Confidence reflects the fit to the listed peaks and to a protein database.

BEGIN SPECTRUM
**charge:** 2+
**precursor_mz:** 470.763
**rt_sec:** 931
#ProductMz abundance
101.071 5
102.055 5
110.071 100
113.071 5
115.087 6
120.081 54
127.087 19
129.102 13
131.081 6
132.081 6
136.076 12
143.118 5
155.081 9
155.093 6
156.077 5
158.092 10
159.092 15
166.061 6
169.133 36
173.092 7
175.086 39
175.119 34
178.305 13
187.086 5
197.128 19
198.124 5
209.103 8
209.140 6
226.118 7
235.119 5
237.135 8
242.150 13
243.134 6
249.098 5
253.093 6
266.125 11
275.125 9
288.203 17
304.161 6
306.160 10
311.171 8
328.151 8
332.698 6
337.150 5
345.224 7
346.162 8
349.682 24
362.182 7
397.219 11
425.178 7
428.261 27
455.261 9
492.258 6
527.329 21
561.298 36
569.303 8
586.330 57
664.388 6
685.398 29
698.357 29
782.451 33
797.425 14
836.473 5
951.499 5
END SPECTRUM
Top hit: GTPVNPSIR
Conf.: 0.99
Also possible: none
Modified residues: none
Molecular formula: C40H69N13O13
Intensity explained: 22%
Bonds covered: 5 of 8
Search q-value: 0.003
Species: Scylla paramamosain
Peptide ends: one end was not made by the enzyme
Residues whose order the peaks leave open: G1-T2, N5-S7
Ion assignments:
175.12,y1
288.20,y2
586.33,y5
685.40,y6
782.45,y7
158.09,y1-NH3
455.26,y4-NH3
569.30,y5-NH3
131.08,a2
311.17,internal PVN

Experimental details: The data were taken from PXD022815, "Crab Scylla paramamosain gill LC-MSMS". The material is from Scylla paramamosain. Proteins were cut into peptides with trypsin. The spectra come from Orbitrap Fusion Lumos, and fragmentation was by HCD.